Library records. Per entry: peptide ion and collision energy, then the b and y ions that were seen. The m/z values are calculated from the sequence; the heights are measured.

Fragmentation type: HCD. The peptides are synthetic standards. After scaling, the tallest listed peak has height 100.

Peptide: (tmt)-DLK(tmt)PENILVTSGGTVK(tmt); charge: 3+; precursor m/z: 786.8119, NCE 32
345.197;7.00 = b1,
376.276;30.00 = y1,
408.273;10.00 = b3^2+,
439.761;2.00 = y7^2+,
456.800;2.00 = b4^2+,
458.281;2.00 = b2,
475.344;8.00 = y2,
521.321;13.00 = b5^2+,
576.392;5.00 = y3,
578.342;36.01 = b6^2+,
602.379;4.00 = y10^2+,
633.413;10.00 = y4,
634.884;64.01 = b7^2+,
690.435;36.01 = y5,
691.426;100.00 = b8^2+,
740.961;60.01 = b9^2+,
777.467;37.01 = y6,
791.484;23.00 = b10^2+,
815.539;6.00 = b3,
835.000;7.00 = b11^2+,
863.511;4.00 = b12^2+,
878.514;49.00 = y7,
892.022;4.00 = b13^2+,
942.546;5.00 = b14^2+,
992.080;2.00 = b15^2+,
1007.619;4.00 = y15^2+,
1090.667;10.00 = y9,
1155.677;3.00 = b6,
1203.751;2.00 = y10,
1268.761;2.00 = b7,
1317.794;2.00 = y11,
1381.846;4.00 = b8,
1480.914;2.00 = b9,
1543.889;3.00 = y13

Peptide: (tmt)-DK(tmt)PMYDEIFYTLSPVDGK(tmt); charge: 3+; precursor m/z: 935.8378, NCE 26
345.197;5.55 = b1,
372.726;19.45 = y5^2+,
376.276;5.55 = y1,
416.242;11.11 = y6^2+,
433.297;22.22 = y2,
547.309;2.78 = b5^2+,
548.324;13.89 = y3,
604.823;19.45 = b6^2+,
647.393;5.55 = y4,
669.344;19.45 = b7^2+,
725.886;44.43 = b8^2+,
744.445;100.00 = y5,
799.420;72.22 = b9^2+,
831.477;69.43 = y6,
880.952;58.35 = b10^2+,
931.476;63.87 = b11^2+,
944.561;22.22 = y7,
988.018;30.57 = b12^2+,
1031.534;75.00 = b13^2+,
1045.609;22.22 = y8,
1187.108;5.55 = b16^2+,
1208.672;13.89 = y9,
1355.741;8.33 = y10,
1450.765;5.55 = b8,
1597.834;5.55 = b9

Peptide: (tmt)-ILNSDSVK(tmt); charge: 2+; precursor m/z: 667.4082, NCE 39
343.254;100.00 = b1,
376.276;79.98 = y1,
456.338;40.99 = b2,
475.344;17.00 = y2,
562.376;81.01 = y3,
570.381;23.00 = b3,
657.413;8.00 = b4,
677.403;13.00 = y4,
764.435;20.00 = y5,
772.440;49.00 = b5,
859.472;17.00 = b6,
878.478;25.00 = y6,
958.541;12.00 = b7,
991.562;36.01 = y7

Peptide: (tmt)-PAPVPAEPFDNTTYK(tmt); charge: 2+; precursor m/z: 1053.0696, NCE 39
327.223;8.00 = b1,
376.276;36.01 = y1,
398.260;100.00 = b2,
495.313;21.00 = b3,
539.339;25.00 = y2,
594.381;38.99 = b4,
640.387;17.00 = y3,
691.434;1.00 = b5,
741.434;9.00 = y4,
762.471;8.00 = b6,
855.477;18.01 = y5,
891.514;12.00 = b7,
970.504;6.00 = y6,
1117.573;2.00 = y7,
1214.625;16.00 = y8,
1250.662;1.00 = b10,
1343.668;2.00 = y9,
1511.758;7.00 = y11